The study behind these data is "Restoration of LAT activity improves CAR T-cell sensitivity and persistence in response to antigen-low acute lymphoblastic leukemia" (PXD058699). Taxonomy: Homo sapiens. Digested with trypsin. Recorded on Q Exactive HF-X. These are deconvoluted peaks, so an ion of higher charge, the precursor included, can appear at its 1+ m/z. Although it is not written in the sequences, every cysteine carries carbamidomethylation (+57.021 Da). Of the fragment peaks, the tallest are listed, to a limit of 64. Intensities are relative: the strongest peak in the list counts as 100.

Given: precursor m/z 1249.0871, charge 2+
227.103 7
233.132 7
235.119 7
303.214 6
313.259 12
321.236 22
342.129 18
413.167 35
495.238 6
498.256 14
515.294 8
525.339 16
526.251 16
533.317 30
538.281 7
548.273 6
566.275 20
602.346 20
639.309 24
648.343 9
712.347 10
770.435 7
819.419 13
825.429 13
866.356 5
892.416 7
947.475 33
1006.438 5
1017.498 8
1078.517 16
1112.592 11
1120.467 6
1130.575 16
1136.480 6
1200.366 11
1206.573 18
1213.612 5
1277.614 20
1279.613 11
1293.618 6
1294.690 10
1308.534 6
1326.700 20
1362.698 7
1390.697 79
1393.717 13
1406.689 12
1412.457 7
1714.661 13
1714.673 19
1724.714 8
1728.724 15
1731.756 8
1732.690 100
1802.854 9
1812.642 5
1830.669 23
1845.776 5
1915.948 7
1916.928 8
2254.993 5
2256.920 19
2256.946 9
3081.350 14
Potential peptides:
1) YETPSDAIEVIS[Phospho]PASSPAPPQEK[Label:2H(4)] | 55%
Identified fragments:
mz,ion
602.346,y5
770.435,y7
1112.592,y11
1006.438,b9
1294.690,y13-H3PO4